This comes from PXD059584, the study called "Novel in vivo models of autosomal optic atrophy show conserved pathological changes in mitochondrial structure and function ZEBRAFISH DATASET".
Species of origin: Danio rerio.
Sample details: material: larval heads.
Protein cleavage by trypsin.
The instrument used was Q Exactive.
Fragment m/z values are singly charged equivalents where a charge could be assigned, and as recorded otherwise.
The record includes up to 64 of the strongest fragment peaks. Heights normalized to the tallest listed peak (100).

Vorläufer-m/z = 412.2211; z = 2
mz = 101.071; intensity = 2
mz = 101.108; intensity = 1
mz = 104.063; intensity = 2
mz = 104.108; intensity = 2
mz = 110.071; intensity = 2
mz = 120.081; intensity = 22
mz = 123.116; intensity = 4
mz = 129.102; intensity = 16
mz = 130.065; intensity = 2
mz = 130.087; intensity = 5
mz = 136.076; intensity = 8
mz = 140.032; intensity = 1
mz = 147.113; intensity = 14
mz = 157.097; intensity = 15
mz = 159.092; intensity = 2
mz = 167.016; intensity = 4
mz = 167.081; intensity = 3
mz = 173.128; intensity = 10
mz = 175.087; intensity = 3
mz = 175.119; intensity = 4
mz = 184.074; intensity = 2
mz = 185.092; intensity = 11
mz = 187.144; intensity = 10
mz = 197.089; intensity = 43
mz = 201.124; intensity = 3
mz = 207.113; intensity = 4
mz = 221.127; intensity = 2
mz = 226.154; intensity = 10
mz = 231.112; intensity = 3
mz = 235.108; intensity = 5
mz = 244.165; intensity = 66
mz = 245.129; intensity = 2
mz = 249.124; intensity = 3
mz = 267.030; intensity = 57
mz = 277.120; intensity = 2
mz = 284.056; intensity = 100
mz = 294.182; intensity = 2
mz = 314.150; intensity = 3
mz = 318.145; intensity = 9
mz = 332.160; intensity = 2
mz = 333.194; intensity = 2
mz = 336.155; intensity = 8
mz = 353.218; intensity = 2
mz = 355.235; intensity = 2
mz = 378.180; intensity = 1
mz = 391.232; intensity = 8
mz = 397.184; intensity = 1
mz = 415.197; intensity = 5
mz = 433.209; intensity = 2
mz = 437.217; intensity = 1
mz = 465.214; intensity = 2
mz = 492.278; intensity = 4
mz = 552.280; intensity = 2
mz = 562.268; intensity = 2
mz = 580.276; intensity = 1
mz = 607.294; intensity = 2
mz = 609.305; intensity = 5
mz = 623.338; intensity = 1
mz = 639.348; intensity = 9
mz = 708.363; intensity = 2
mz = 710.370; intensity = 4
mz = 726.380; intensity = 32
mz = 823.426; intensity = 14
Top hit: PSFTFPK - almost certain
Modified residues: none
Monoisotopic mass: 822.4276 Da
Precursor error: +0.1 ppm
Share of listed intensity explained: 44%
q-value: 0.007
From protein: Chondroitin sulfate proteoglycan 5 isoform X1 (cspg5a, A0A8M3B1Y9)
Protein positions: 275-281
Measured neutral mass: 822.428 Da
Order taken from the database: none
Peak annotations: 244.165 (y2), 726.380 (y6), 120.081 (immonium F), 129.102 (y1-H2O), 157.097 (a2), 147.113 (y1), 185.092 (b2), 226.154 (y2-H2O), 318.145 (SFT-H2O internal), 639.348 (y5), 336.155 (SFT internal), 391.232 (y3), 130.087 (y1-NH3), 415.197 (b4-H2O), 492.278 (y4), 314.150 (b3-H2O), 167.081 (b2-H2O), 552.280 (a5), 433.209 (b4), 708.363 (y6-H2O), 332.160 (b3), 562.268 (b5-H2O), 101.108 (immonium K), 580.276 (b5)